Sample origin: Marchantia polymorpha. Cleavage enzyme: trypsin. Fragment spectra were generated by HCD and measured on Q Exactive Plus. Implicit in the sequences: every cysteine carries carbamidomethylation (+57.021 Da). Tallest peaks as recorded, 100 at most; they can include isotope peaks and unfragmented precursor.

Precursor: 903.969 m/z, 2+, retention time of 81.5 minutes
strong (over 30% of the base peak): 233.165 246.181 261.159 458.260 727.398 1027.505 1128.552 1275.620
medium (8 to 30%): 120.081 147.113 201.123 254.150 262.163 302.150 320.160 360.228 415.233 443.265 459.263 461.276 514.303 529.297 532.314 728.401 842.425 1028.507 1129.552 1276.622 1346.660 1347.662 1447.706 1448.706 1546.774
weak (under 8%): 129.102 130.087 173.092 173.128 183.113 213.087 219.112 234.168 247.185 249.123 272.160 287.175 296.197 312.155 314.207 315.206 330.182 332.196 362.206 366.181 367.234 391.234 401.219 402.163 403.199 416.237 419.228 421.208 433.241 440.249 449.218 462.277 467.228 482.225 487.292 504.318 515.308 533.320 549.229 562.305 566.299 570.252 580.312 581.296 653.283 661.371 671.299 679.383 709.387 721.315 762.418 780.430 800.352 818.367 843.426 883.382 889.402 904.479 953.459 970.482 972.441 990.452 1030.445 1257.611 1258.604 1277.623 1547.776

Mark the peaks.
| m/z | ion |
|---|---|
| 147.113 | y1 +K |
| 246.181 | y2 +V |
| 458.260 | y4 +PD |
| 529.297 | y5 +A |
| 727.398 | y7 +PT |
| 842.425 | y8 +D |
| 970.482 | y9 +Q |
| 1027.505 | y10 +G |
| 1128.552 | y11 +T |
| 1275.620 | y12 +F |
| 1346.660 | y13 +A |
| 1447.706 | y14 +T |
| 1546.774 | y15 +V |
| 261.159 | b2 +FI |
| 360.228 | b3 +V |
| 461.276 | b4 +T |
| 532.314 | b5 +A |
| 679.383 | b6 +F |
| 780.430 | b7 +T |
| 129.102 | y1-H2O |
| 130.087 | y1-NH3 |
| 440.249 | y4-H2O |
| 709.387 | y7-H2O |
| 953.459 | y9-NH3 |
| 1257.611 | y12-H2O |
| 443.265 | b4-H2O |
| 514.303 | b5-H2O |
| 661.371 | b6-H2O |
| 762.418 | b7-H2O |
| 233.165 | a2 |
| 504.318 | a5 |
| 173.092 | internal TA |
| 173.128 | internal VT-CO |
| 183.113 | internal VT-H2O |
| 201.123 | internal VT |
| 213.087 | internal DP |
| 219.112 | internal AF |
| 249.123 | internal FT |
| 254.150 | internal VTA-H2O |
| 272.160 | internal VTA |
| 296.197 | internal IVT-H2O |
| 302.150 | internal TAF-H2O |
| 312.155 | internal PDV |
| 314.207 | internal IVT |
| 320.160 | internal TAF |
| 402.163 | internal TGQD |
| 419.228 | internal VTAF |
| 421.208 | internal TAFT |
| 482.225 | internal PTAPD |
| 581.296 | internal PTAPDV |
| 120.081 | imm. F |
| 234.168 | a2 13C |
| 247.185 | y2 13C |
| 262.163 | b2 13C |
| 459.263 | y4 13C |
| 462.277 | b4 13C |
| 515.308 | b5-H2O 13C |
| 533.320 | b5 13C |
| 728.401 | y7 13C |
| 843.426 | y8 13C |
| 1028.507 | y10 13C |
| 1129.552 | y11 13C |
| 1276.622 | y12 13C |
| 1277.623 | y12 13C2 |
| 1347.662 | y13 13C |
| 1448.706 | y14 13C |
| 1547.776 | y15 13C |

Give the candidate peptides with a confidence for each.
FIVTAFTGQDPTAPDVK, probability 99%

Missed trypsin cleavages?
None present.

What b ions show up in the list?
b2, b3, b4, b5, b6 and b7.